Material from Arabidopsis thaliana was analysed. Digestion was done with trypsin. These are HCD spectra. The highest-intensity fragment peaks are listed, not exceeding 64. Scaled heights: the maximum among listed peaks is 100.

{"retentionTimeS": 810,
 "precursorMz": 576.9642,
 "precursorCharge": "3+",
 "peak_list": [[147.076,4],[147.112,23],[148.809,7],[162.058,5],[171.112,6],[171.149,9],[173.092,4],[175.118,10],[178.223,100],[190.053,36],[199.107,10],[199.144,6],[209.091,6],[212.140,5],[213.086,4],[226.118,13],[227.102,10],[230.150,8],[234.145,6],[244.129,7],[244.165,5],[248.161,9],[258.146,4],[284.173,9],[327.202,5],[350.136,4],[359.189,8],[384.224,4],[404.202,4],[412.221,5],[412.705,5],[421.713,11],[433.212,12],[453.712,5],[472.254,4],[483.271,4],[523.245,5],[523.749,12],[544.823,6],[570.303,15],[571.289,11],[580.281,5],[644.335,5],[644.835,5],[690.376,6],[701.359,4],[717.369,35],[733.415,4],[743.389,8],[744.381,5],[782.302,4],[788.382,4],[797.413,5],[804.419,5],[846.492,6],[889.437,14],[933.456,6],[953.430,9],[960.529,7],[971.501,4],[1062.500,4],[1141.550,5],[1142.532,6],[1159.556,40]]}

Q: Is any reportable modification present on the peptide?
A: No, none to report.

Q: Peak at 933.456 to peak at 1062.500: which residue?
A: The distance between the peaks is 129.044, which fits the residue mass of glutamate (E), 129.043.

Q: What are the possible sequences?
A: KDPTKPEENGANSLTK - 99%

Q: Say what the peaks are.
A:
1159.556,y11
147.112,y1
226.118,b2-H2O
571.289,precursor-NH3^3
227.102,b2-NH3
248.161,y2
743.389,y14^2
230.150,y2-H2O
244.129,b2
690.376,y7
1142.532,y11-NH3
933.456,y9
644.835,y12^2 isotope
1141.550,y11-H2O
804.419,y8
327.202,int. PTK
580.281,y11^2
644.335,y12^2
523.245,y10-NH3^2
1062.500,y10

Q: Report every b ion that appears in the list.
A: b2.

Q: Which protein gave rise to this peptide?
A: Telomere repeat-binding factor 2 (TRB2, Q9FJW5), residues 211 to 226; the same sequence is also encoded elsewhere (other genes: 2).